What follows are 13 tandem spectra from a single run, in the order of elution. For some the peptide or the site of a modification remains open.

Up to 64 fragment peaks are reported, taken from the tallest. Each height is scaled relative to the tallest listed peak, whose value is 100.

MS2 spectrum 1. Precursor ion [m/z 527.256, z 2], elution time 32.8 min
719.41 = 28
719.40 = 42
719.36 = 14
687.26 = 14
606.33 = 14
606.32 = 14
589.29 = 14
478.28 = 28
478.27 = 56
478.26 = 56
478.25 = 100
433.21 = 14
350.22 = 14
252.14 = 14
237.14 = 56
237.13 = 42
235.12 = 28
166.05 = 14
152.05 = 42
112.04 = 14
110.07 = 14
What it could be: {"VHLQPHS[Phospho]R": "very low"}
Ion assignments: 235.12 int. PH, 237.14 b(2), 350.22 b(3), 478.25 y(4)-98, 478.26 prec-98^2, 478.27 b(4), 606.32 y(5)-98, 687.26 y(5)-17, 719.40 y(6)-98

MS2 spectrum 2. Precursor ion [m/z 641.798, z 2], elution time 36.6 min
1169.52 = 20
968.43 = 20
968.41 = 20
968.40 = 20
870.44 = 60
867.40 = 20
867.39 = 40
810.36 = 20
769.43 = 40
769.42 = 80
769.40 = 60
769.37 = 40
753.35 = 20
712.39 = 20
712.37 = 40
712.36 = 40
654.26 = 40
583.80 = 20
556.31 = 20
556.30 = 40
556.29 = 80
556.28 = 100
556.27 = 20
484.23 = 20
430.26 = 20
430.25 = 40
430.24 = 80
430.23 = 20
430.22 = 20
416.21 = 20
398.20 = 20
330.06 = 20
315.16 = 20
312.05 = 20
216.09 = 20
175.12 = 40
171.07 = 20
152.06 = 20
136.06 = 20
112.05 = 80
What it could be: {"LSNTGGVGS[Phospho]PSAR": "high"}
Bond coverage: 8 of 12 | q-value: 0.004 | Residues the ladder does not order: S2-N3, G8-S9, P10-A12
Ion assignments: 175.12 y(1), 398.20 b(4)-18, 416.21 b(4), 430.24 y(4), 556.29 y(6)-98, 654.26 y(6), 712.37 y(8)-98, 753.35 y(7), 769.40 y(9)-98, 810.36 y(8), 867.39 y(9), 870.44 y(10)-98, 968.43 y(10), 1169.52 y(12)

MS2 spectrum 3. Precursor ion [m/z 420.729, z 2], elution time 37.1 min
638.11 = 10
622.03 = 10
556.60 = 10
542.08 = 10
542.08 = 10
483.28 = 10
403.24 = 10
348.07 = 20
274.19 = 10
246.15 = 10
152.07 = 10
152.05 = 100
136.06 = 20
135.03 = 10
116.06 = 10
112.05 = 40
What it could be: no confident match

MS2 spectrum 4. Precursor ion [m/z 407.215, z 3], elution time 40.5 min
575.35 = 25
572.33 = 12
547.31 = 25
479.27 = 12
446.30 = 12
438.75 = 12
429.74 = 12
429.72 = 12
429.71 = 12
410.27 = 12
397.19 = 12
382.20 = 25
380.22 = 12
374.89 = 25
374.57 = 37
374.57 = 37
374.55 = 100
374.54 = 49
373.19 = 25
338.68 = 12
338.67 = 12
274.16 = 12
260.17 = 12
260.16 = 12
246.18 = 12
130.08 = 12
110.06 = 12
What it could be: none found

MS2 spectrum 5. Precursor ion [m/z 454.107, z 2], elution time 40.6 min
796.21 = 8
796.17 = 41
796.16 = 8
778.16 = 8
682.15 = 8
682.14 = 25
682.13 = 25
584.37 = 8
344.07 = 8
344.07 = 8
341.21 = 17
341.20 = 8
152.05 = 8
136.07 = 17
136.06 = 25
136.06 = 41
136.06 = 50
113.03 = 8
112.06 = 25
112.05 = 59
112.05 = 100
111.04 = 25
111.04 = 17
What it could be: unknown

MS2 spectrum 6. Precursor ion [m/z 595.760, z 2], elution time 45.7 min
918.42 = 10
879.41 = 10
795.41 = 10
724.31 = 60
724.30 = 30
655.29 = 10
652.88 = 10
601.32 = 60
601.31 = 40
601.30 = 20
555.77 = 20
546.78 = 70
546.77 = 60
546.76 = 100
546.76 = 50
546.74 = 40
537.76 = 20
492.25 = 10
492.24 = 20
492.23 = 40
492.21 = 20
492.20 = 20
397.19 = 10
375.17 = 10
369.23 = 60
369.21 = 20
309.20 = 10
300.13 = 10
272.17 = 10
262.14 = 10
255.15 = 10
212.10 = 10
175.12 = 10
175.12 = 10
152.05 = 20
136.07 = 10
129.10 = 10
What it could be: {"GRYDYS[Phospho]PPR": "fairly high"}
Bond coverage: 5 of 8 | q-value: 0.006 | Residues the ladder does not order: G1-D4
Ion assignments: 136.07 imm Y, 175.12 y(1), 272.17 y(2), 369.23 y(3), 492.23 b(4), 546.76 prec-98^2, 601.31 y(5)-98, 655.29 b(5), 724.30 b(6)-98, 879.41 y(7)-98, 918.42 b(8)-98

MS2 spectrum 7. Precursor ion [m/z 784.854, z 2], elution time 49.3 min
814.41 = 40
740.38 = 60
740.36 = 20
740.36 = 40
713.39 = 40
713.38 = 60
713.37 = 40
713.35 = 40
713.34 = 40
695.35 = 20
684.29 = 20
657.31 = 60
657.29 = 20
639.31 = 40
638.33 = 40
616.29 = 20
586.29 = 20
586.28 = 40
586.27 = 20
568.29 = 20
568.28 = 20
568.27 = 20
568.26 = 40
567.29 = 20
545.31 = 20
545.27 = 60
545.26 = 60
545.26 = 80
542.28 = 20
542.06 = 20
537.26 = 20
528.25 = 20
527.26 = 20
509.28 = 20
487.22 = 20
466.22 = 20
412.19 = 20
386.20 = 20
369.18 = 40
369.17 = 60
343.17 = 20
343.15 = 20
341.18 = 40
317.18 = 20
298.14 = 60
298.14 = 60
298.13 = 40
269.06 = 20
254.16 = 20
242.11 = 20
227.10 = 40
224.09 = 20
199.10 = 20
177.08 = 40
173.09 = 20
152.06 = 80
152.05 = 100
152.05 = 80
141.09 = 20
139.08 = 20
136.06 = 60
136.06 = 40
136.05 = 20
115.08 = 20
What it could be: {"STATSGVAT[Phospho]PAPEAASA": "very low", "STATS[Phospho]GVATPAPEAASA": "very low", "STAT[Phospho]SGVATPAPEAASA": "very low", "S[Phospho]TATSGVATPAPEAASA": "very low"}
The site of the modification is ambiguous.
Ion assignments for the leading candidate: 177.08 y(2), 242.11 b(3)-18, 487.22 b(6)-18, 545.26 y(6), 586.28 b(7)-18, 616.29 y(7), 657.31 b(8)-18, 713.35 y(8)

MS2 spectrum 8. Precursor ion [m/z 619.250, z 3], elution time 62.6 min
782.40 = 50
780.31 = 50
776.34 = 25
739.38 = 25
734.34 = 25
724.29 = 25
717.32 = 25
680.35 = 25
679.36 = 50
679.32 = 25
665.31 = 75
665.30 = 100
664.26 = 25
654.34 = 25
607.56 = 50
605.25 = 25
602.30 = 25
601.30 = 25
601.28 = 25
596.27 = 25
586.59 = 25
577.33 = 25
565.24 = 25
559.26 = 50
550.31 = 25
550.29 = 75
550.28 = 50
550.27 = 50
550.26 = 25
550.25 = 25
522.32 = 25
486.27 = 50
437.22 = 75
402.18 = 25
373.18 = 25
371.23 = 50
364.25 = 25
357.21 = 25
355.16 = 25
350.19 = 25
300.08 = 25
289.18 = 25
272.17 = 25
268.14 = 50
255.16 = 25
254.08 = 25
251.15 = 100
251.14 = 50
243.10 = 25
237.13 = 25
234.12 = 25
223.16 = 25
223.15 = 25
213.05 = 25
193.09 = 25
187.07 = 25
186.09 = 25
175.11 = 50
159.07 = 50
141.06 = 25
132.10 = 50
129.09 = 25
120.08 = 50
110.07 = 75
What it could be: {"DALHLEDS[Phospho]DDDDRM[Oxidation]L": "medium"}
Ion assignments: 159.07 a(2), 187.07 b(2), 437.22 b(4), 486.27 y(4)-64, 550.26 y(4), 550.29 b(5), 586.59 prec-98^3, 665.30 y(5), 776.34 b(7)-18, 780.31 y(6)

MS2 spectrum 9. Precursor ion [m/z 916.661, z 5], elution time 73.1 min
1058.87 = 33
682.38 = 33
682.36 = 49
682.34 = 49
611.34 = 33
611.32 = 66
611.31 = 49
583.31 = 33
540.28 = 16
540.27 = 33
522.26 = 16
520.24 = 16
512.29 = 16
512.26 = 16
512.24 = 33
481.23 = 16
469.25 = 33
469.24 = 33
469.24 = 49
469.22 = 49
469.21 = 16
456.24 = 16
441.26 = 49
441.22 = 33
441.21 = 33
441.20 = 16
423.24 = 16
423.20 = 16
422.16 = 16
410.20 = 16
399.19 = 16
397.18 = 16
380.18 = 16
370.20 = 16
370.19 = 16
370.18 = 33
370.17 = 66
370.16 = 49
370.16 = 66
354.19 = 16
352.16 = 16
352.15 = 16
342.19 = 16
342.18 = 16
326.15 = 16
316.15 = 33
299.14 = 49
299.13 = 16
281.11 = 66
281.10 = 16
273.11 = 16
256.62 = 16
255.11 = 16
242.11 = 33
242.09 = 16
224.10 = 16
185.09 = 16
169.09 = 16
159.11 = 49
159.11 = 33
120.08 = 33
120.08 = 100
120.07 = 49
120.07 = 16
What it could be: no reliable match

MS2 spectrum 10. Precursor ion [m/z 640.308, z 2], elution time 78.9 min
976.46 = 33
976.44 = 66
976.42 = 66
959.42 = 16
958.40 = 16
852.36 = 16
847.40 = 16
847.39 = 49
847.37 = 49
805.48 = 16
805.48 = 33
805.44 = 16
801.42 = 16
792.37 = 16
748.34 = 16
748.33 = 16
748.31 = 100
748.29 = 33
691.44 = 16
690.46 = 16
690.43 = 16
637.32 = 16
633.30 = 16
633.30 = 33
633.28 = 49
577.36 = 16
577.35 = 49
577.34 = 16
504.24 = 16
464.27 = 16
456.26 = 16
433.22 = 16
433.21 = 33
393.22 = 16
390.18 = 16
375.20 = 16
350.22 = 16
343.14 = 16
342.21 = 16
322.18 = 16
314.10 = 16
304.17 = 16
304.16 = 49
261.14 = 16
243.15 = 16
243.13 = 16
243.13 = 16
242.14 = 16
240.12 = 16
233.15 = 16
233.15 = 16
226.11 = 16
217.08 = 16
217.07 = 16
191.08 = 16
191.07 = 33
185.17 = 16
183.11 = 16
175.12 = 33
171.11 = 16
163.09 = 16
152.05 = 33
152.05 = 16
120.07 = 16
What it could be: no peptide assigned

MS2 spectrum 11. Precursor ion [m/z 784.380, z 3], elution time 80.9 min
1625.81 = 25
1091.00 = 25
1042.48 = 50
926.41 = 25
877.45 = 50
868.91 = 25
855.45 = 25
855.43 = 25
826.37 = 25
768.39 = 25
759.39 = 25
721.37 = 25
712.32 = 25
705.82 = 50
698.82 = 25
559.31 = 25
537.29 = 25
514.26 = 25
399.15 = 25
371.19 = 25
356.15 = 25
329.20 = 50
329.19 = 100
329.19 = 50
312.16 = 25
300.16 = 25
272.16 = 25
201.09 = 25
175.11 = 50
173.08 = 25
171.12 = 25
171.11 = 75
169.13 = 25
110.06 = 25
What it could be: {"VAEAESLLQAAEDAERATS[Phospho]PGR": "medium", "VAEAESLLQAAEDAERAT[Phospho]SPGR": "very low"}
The site of the modification is ambiguous.
Ion assignments for the leading candidate: 171.11 b(2), 175.11 y(1), 201.09 int. AE, 272.16 a(3), 300.16 b(3), 329.19 y(3), 371.19 b(4), 705.82 y(13)^2, 826.37 y(15)^2, 855.45 y(8)-98, 868.91 b(17)-18^2, 877.45 y(17)-98^2, 926.41 y(17)^2, 1091.00 y(20)^2

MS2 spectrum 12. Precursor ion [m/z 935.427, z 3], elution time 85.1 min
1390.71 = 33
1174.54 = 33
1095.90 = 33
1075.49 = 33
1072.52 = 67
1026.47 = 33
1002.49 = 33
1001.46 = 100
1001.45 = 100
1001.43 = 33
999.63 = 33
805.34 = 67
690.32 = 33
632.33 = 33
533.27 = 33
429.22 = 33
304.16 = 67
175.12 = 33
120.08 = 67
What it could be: no reliable match

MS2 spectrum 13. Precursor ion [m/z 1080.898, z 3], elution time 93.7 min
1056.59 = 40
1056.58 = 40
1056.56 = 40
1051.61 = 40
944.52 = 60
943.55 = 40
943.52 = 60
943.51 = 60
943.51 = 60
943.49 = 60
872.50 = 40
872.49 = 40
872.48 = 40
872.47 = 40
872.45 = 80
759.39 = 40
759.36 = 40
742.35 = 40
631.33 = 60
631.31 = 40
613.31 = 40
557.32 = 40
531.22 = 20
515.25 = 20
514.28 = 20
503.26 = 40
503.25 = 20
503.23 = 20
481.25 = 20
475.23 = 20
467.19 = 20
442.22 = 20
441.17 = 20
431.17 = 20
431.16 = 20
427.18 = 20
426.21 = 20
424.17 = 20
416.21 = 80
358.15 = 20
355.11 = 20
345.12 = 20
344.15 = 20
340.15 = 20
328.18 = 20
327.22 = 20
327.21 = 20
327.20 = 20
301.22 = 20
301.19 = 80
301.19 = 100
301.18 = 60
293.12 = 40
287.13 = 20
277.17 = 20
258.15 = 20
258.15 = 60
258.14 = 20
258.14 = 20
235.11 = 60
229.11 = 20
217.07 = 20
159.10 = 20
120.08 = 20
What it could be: {"SAVLDAPTKS[Phospho]VSDLDYLSELLAIQQSDGPK": "very low", "SAVLDAPTKSVS[Phospho]DLDYLSELLAIQQSDGPK": "very low", "SAVLDAPT[Phospho]KSVSDLDYLSELLAIQQSDGPK": "very low", "SAVLDAPTKSVSDLDYLS[Phospho]ELLAIQQSDGPK": "very low"}
The site of the modification is ambiguous.
Ion assignments for the leading candidate: 258.15 b(3), 301.19 y(3), 327.20 int. PTK, 416.21 y(4), 503.25 y(5), 613.31 y(6)-18, 631.31 y(6), 742.35 y(7)-17, 759.36 y(7), 872.45 y(8), 943.49 y(9), 1056.58 y(10)

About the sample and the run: The origin of the sample is Chlamydomonas reinhardtii. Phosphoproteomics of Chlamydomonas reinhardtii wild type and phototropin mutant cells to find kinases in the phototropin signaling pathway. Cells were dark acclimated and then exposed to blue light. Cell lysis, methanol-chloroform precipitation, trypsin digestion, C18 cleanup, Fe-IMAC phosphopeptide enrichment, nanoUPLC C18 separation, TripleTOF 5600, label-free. Protease: trypsin. Spectra were acquired on TripleTOF 5600.